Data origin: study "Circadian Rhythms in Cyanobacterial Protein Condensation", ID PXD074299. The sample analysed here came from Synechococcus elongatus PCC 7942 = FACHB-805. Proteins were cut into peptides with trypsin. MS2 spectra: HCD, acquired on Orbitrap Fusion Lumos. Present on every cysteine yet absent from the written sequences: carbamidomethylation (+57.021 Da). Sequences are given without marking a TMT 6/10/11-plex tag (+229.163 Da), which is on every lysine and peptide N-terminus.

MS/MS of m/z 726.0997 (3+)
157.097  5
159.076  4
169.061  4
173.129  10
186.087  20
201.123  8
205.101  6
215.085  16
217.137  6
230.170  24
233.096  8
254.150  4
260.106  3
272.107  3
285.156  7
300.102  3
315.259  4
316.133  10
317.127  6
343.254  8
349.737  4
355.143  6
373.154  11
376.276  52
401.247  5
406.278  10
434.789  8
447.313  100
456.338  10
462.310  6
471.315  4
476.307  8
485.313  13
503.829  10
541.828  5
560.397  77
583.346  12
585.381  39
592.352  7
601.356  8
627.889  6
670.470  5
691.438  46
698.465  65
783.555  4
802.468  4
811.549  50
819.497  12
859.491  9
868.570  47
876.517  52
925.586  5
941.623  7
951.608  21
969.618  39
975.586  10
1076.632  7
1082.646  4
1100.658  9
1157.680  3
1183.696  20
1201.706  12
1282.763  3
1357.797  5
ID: ILELLGTMTVGQMLAK
Assignment confidence: 0.99
Modified residues: only the fixed ones
Elemental formula: C92[13C]8H176N20[15N]2O26S2
Mass error: -0.2 ppm
Share of listed intensity explained: 84%
Bonds covered: 15 of 15
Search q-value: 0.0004
Protein match: Tyrosine--tRNA ligase (tyrS, Q31K19)
Neutral mass: 2175.277 Da
Peaks accounted for:
- internal VG, 157.097
- internal GT, 159.076
- internal TV-CO, 173.129
- internal GQ, 186.087
- internal TV, 201.123
- internal TM-CO, 205.101
- internal TM-H2O, 215.085
- whole tag, 230.170
- internal TM, 233.096
- internal QM, 260.106
- internal VGQ, 285.156
- a1, 315.259
- internal GQM, 317.127
- b1, 343.254
- y1, 376.276
- y2, 447.313
- b2, 456.338
- y3, 560.397
- b3, 585.381
- a4, 670.470
- y4, 691.438
- b4, 698.465
- a5, 783.555
- y5-NH3, 802.468
- b5, 811.549
- y5, 819.497
- y6-NH3, 859.491
- b6, 868.570
- y6, 876.517
- a7, 941.623
- b7-H2O, 951.608
- b7, 969.618
- y7, 975.586
- y8, 1076.632
- b8-H2O, 1082.646
- b8, 1100.658
- b9-H2O, 1183.696
- b9, 1201.706
- b10-H2O, 1282.763
- b11, 1357.797